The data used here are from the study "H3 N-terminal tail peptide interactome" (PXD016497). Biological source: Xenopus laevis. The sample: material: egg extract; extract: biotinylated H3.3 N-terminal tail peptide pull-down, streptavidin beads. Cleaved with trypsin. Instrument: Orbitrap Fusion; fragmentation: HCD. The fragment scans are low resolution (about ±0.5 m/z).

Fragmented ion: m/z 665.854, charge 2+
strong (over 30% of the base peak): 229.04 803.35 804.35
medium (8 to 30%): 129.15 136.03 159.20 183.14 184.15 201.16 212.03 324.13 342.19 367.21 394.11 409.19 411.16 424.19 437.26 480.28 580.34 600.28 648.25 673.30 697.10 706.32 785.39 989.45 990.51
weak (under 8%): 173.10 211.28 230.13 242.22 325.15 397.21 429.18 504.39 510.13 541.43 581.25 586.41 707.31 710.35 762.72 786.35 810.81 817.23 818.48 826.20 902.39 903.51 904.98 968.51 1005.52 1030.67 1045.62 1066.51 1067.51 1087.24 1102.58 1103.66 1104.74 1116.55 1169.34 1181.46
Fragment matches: {"367.21": "y3 +YGK", "480.28": "y4 +I", "706.32": "y6 +PE", "803.35": "y7 +P", "902.39": "y8 +V", "989.45": "y9 +S", "1102.58": "y10 +L", "229.04": "b2 +NN", "342.19": "b3 +L", "429.18": "b4 +S", "129.15": "y1-H2O", "785.39": "y7-H2O", "212.03": "b2-NH3", "324.13": "b3-H2O", "411.16": "b4-H2O", "510.13": "b5-H2O", "201.16": "a2", "136.03": "immonium Y", "707.31": "y6 isotope", "804.35": "y7 isotope", "903.51": "y8 isotope", "990.51": "y9 isotope"}
Proposed peptides:
- NNLSVPPEIYGK [confident]
Calculated mass: 1329.6929 Da; Share of listed intensity explained: 60%; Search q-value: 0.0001